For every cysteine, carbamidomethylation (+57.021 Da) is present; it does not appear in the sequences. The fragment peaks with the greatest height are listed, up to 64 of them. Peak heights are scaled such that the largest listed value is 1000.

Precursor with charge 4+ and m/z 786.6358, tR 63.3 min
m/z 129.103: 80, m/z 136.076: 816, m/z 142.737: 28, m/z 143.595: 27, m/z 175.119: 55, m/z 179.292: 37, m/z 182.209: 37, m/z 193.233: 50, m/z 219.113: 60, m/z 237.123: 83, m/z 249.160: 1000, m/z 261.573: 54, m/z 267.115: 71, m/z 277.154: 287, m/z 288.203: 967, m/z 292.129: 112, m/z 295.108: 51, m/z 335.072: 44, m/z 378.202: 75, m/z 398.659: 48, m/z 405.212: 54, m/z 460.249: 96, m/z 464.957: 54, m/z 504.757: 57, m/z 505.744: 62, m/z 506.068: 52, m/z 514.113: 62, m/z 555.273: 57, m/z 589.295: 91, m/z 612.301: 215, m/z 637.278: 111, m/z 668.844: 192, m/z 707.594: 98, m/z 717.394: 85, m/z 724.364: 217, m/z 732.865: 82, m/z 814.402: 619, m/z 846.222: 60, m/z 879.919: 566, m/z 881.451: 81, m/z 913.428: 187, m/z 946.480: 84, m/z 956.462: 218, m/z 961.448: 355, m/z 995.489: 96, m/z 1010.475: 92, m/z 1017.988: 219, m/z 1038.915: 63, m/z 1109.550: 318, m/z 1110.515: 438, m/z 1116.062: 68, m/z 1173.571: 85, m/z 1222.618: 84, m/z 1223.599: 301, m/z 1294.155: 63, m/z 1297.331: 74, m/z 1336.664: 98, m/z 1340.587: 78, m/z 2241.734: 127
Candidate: YITYEKDPVLYMYQLLDDYKEGDLR
Confidence in the match: near certain
Lower-ranked matches: none close
PTMs: none | Explained intensity: 84% | Bond coverage: 19 of 24 | Order taken from the database: Y1-I2, Y4-K6, D18-Y19, G22-D23
Fragment annotation:
175.119,y1
288.203,y2
460.249,y4
589.295,y5
717.394,y6
995.489,y8
1110.515,y9
1223.599,y10
612.301,y10++
1336.664,y11
668.844,y11++
732.865,y12++
814.402,y13++
879.919,y14++
961.448,y15++
1017.988,y16++
1116.062,y18++
1173.571,y19++
956.462,y23+++
277.154,b2
378.202,b3
913.428,b7
1010.475,b8
505.744,b8++
1109.550,b9
555.273,b9++
1222.618,b10
724.364,y12-NH3++
249.160,a2
267.115,internal YM-CO
292.129,internal YQ
295.108,internal YM
405.212,internal YQL
136.076,Imm-Y

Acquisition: The sample was prepared from Homo sapiens. The experiment used HCD for fragmentation.